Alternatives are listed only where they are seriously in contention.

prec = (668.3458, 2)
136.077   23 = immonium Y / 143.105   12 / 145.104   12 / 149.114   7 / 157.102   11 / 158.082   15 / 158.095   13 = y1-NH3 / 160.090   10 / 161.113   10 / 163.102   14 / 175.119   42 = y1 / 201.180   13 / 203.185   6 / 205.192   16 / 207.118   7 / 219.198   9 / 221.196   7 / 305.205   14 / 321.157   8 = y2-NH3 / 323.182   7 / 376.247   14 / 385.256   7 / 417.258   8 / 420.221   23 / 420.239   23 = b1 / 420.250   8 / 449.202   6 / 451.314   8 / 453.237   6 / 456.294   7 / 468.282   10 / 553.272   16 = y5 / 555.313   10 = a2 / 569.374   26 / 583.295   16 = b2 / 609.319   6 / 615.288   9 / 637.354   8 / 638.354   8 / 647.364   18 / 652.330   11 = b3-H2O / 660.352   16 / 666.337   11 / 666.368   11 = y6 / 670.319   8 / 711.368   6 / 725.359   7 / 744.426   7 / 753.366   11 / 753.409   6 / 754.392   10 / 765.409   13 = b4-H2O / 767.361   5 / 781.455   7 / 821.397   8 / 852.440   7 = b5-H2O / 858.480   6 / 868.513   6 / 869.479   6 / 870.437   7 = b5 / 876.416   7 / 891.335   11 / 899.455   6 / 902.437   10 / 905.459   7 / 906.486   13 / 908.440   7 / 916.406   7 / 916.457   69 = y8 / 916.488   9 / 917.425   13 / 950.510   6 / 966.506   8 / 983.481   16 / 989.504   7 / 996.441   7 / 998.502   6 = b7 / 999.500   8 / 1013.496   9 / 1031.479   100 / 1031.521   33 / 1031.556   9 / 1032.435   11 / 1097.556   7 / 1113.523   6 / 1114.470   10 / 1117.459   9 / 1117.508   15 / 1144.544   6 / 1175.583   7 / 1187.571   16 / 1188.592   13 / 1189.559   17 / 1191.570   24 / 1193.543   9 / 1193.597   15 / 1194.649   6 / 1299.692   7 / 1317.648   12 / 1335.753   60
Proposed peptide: (itraq8)-DYSLSGAYR
Probability: 0.99
Chemical formula: C52[13C]7H90N15[15N]O19 | Precursor mass error: -0.2 ppm | Matched intensity: 21% | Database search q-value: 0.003 | Source protein: TRUD domain-containing protein (PUS7, A0ABI7XI34) | Residues: 568-576 | Residues the ladder does not order: G6-A7

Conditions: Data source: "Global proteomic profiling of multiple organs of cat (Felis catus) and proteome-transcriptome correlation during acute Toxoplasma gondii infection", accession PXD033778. Sample: Felis catus. The sample: time: 7 days post-infection. Peptides were generated by digestion with trypsin. Source instrument: TripleTOF 5600.